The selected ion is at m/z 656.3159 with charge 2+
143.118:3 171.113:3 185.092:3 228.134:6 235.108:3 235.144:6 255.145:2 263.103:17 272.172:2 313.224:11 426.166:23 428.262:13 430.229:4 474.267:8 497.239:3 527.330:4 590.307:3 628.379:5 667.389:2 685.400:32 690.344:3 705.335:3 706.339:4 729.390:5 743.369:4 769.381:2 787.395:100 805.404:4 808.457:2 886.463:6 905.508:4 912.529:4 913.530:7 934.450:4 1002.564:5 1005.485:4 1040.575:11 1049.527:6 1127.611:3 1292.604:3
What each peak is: 787.395 = y7; 426.166 = b3; 263.103 = b2; 474.267 = y4; 886.463 = y8; 1049.527 = y9; 235.108 = a2; 690.344 = y6; 255.145 = y2-NH3; 272.172 = y2; 769.381 = y7-H2O
Matches:
1. FDYVPTDTTPR (prob. 99%)
Formula: C59H86N14O20; Explained intensity: 51%; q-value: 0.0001; Taxon: Mus musculus; Observed mass: 1310.617 Da; Order taken from the database: F1-D2, T6-D7, P10-R11

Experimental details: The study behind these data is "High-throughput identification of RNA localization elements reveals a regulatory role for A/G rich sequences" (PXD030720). The sample was obtained from Mus musculus. The sample: material: RNA pull-down eluate from differentiated neuronal cell lysate; extract: desthiobiotinylated RNA affinity purification. Digest: trypsin. The experiment used Q Exactive HF as its mass spectrometer. Multiply charged fragments may be listed at their singly charged m/z, since the data were charge-deconvoluted.